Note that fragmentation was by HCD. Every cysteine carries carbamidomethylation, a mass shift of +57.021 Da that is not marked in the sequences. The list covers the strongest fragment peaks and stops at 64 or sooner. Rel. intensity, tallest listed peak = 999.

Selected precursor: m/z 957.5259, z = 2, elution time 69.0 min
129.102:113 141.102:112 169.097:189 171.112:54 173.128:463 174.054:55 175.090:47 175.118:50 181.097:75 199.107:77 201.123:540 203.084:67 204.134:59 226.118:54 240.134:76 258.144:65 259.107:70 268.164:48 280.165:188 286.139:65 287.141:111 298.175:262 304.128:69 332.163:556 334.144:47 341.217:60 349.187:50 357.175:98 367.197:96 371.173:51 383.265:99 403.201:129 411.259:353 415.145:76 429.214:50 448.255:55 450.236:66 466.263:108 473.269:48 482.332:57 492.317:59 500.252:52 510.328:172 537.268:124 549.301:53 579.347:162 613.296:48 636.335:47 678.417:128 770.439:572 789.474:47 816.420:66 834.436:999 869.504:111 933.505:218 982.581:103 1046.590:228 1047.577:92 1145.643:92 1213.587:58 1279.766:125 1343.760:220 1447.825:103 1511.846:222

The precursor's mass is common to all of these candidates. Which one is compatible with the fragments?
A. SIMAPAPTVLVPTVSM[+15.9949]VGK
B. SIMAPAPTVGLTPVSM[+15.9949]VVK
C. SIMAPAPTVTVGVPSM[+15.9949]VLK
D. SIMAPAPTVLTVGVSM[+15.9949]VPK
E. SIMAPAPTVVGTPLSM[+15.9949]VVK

SIMAPAPTVLVPTVSM[+15.9949]VGK, labeled A. Matched b and y ions stand at 13 for A, 8 for B, 9 for C, 9 for D and 8 for E.

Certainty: secure
Ion assignments: 834.436 = y8; 770.439 = y8-CH4SO; 332.163 = b3; 201.123 = b2; 173.128 = a2; 411.259 = int(PTVL); 298.175 = int(PTV); 1046.590 = y10; 1511.846 = y15; 1343.760 = y13; 933.505 = y9; 169.097 = int(AP); 280.165 = int(PTV-H2O); 510.328 = int(PTVLV); 579.347 = int(PAPTVL); 403.201 = b4; 1279.766 = y13-CH4SO; 537.268 = y5; 129.102 = y1-H2O; 141.102 = int(AP-CO); 869.504 = y9-CH4SO; 466.263 = int(PAPTV); 367.197 = int(PAPT); 199.107 = int(PT); 240.134 = int(APA); 181.097 = int(PT-H2O); 203.084 = int(MA); 450.236 = y4; 816.420 = y8-H2O; 204.134 = y2; 171.112 = int(PT-CO); 500.252 = b5; 371.173 = int(MAPA); 473.269 = y5-CH4SO; 175.090 = int(MA-CO); 636.335 = y6; 334.144 = int(VSM[+15.9949])